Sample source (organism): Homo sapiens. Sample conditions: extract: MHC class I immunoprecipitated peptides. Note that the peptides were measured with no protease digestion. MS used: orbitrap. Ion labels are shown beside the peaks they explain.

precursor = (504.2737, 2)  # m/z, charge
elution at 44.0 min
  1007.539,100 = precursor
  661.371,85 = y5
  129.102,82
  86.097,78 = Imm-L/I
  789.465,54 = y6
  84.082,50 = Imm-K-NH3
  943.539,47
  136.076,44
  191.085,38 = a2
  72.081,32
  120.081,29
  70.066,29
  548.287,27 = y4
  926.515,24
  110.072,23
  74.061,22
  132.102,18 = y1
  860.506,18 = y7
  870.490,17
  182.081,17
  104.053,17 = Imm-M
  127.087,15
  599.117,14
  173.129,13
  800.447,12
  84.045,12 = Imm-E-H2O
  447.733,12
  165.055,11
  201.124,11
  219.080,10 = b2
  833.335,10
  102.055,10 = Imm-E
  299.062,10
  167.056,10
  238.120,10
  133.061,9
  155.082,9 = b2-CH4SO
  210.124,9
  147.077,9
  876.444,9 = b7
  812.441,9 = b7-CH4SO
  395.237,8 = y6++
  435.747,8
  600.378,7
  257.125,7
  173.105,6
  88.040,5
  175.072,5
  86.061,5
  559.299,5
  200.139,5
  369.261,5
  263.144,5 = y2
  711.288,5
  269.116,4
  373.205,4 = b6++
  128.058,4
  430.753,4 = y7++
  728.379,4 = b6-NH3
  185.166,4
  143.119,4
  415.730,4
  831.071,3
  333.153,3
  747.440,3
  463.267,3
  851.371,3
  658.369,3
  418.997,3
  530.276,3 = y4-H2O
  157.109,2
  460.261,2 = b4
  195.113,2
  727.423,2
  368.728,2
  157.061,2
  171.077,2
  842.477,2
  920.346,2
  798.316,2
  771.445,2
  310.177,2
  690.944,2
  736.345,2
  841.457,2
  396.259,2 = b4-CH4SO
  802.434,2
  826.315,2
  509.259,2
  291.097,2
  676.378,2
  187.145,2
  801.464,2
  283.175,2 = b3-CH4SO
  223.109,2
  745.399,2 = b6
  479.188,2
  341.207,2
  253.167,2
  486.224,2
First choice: M[+15.9949]AKLREML
Estimated confidence: 0.99
Modifications: oxidation on M1 | Formula: C42H78N12O12S2 | Theoretical neutral mass: 1006.5304 Da | Error: +2.5 ppm | Share of listed intensity explained: 46% | Backbone bonds with an ion: 6 of 7 | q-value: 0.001 | Source protein: Myomegalin (PDE4DIP, Q5VU43) | Protein positions: 311-318 | Species: Homo sapiens | Measured neutral mass: 1006.533 Da | Order not fixed by the main ion series: R5-E6